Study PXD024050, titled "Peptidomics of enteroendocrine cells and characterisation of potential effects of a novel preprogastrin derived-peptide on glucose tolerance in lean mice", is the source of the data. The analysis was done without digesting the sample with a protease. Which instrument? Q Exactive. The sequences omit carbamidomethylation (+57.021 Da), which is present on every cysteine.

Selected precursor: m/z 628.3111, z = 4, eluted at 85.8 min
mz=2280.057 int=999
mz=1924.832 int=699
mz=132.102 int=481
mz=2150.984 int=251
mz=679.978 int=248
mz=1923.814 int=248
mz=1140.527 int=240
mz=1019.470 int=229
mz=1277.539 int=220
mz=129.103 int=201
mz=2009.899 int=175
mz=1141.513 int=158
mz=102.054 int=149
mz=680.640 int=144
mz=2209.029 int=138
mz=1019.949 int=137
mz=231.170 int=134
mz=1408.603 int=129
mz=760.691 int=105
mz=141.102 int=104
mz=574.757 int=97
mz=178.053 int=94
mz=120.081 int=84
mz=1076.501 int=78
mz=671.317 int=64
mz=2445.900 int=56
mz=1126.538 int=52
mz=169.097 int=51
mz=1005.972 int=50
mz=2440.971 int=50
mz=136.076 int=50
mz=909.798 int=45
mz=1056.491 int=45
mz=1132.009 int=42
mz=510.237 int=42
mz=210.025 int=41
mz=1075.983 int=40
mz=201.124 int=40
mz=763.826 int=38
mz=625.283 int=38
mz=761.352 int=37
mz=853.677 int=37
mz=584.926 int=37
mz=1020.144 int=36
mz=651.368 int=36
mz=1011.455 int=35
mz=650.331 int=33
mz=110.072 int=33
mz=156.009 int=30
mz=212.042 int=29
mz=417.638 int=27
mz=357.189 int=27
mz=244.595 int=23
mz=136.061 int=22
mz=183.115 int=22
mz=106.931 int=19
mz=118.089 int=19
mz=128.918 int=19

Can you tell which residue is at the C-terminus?
Leucine or isoleucine, symbol L/I.

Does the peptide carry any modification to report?
No.

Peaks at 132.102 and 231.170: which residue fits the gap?
Measured gap 99.068 versus residue mass 99.068: a match to valine (V).

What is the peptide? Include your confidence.
APVDNRDHNEEMVTRCIIEVL 99%

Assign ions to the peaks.
2280.057 (b19+), 1924.832 (b16+), 132.102 (y1+), 2150.984 (b18+), 679.978 (b17+++), 1140.527 (b19++), 1019.470 (b9+), 1277.539 (b11+), 102.054 (Imm-E), 231.170 (y2+), 1408.603 (b12+), 760.691 (b19+++), 141.102 (a2+), 574.757 (b10++), 169.097 (b2+), 1132.009 (b19-NH3++), 510.237 (b9++), 201.124 (int. VT), 110.072 (Imm-H), 183.115 (int. VT-H2O)